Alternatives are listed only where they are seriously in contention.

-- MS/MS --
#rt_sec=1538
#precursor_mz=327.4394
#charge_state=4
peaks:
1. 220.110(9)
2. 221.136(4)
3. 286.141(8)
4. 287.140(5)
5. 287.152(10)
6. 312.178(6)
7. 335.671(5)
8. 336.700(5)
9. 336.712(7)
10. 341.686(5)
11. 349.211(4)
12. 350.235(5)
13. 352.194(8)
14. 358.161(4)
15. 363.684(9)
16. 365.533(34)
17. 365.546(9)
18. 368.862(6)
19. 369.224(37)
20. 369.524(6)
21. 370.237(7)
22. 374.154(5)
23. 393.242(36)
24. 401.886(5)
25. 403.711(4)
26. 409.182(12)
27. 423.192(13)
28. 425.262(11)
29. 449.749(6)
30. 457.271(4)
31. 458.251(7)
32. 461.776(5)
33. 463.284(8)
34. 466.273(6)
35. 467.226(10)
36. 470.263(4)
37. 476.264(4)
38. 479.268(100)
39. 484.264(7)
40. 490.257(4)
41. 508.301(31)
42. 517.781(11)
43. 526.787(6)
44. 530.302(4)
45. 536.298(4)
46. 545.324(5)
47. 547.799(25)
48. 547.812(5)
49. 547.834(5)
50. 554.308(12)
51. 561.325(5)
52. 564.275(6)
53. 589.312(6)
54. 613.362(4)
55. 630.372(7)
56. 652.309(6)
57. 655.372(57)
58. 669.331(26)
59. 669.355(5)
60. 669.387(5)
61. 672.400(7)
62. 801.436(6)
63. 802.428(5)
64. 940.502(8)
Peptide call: LVHGDIFRPPR - high
Modifications: none
Mass error: -1.6 ppm
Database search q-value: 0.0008
Neutral mass: 1305.728 Da
Fragment annotation:
y3 369.224
y5 672.400
y5^2+ 336.700
y6^2+ 393.242
y8^2+ 479.268
y9^2+ 547.799
y9^3+ 365.533
y3-NH3 352.194
y4-NH3 508.301
y5-NH3 655.372
y8-NH3 940.502
y8-H2O^2+ 470.263
int GDI 286.141
int VHGD 409.182

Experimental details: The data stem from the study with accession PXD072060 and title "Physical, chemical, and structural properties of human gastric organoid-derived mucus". Species in the dataset: Homo sapiens and Sus scrofa domesticus. The peptides result from digestion with trypsin. Which instrument? Bruker Daltonics timsTOF series.